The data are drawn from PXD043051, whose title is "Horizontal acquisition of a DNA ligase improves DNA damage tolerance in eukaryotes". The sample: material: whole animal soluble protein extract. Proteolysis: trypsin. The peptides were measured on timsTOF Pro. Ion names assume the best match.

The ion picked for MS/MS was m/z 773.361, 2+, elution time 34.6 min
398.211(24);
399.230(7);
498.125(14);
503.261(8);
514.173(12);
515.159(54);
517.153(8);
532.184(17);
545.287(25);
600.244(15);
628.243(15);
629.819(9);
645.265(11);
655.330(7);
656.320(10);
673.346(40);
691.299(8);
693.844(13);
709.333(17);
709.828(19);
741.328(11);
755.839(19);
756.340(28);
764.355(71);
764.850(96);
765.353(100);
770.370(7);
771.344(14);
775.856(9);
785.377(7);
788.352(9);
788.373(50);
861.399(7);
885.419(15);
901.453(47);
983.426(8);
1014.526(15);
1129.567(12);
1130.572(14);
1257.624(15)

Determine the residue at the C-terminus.
K (lysine).

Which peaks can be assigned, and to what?
398.211 is y3, 514.173 is b4-H2O, 515.159 is b4-NH3, 532.184 is b4, 545.287 is y4, 628.243 is b5-NH3, 645.265 is b5, 656.320 is y5-NH3, 673.346 is y5, 691.299 is b11-H2O²⁺, 709.333 is y11²⁺, 709.828 is y11²⁺ M+1, 741.328 is b6-NH3, 764.355 is p-H2O²⁺, 764.850 is p-NH3²⁺, 765.353 is p-NH3²⁺ M+1, 770.370 is y6-H2O, 771.344 is y6-NH3, 788.373 is y6, 901.453 is y7, 983.426 is b8-H2O, 1014.526 is y8, 1129.567 is y9, 1130.572 is y9 M+1, 1257.624 is y10

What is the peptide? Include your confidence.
{"QC(cam)QDIIDQFHNK": "99%"}

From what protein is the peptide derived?
RRM domain-containing protein (EDS130_LOCUS23626, A0A814U3E0, Adineta ricciae), residues 247 to 258 (not unique: other genes encoding it, 7).